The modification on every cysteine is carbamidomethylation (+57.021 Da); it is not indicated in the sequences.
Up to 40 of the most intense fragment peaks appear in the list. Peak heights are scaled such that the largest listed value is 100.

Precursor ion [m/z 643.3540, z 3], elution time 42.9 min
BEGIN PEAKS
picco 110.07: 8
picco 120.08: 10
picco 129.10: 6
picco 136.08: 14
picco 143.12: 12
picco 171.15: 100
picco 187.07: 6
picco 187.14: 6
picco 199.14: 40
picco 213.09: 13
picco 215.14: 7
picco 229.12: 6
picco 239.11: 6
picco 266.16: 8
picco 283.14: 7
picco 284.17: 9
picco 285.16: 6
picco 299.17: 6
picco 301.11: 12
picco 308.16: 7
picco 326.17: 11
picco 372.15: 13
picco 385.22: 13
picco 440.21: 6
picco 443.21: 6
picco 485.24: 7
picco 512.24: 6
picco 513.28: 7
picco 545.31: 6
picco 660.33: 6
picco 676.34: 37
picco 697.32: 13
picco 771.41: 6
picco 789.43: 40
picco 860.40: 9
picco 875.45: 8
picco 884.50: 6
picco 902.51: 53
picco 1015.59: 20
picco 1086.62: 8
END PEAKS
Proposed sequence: VVETLADNAIIIYQTHK (prob. 99%)
Calculated monoisotopic mass: 1927.0415 Da | Observed mass: 1927.040 Da | Residues the ladder does not order: E3-N8, H16-K17
Peak assignments: [(110.07, "Imm-H"), (129.10, "y1-H2O"), (136.08, "Imm-Y"), (171.15, "a2"), (187.07, "internal-AD"), (187.14, "internal-TL-CO"), (199.14, "b2"), (215.14, "internal-TL"), (229.12, "internal-VE"), (239.11, "internal-TH"), (266.16, "y2-H2O"), (284.17, "y2"), (299.17, "internal-NAI"), (301.11, "internal-ADN"), (372.15, "internal-ADNA"), (385.22, "y3"), (513.28, "y4"), (676.34, "y5"), (771.41, "y6-H2O"), (789.43, "y6"), (884.50, "y7-H2O"), (902.51, "y7"), (1015.59, "y8"), (1086.62, "y9")]

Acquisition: The origin of the sample is Homo sapiens. These are HCD spectra.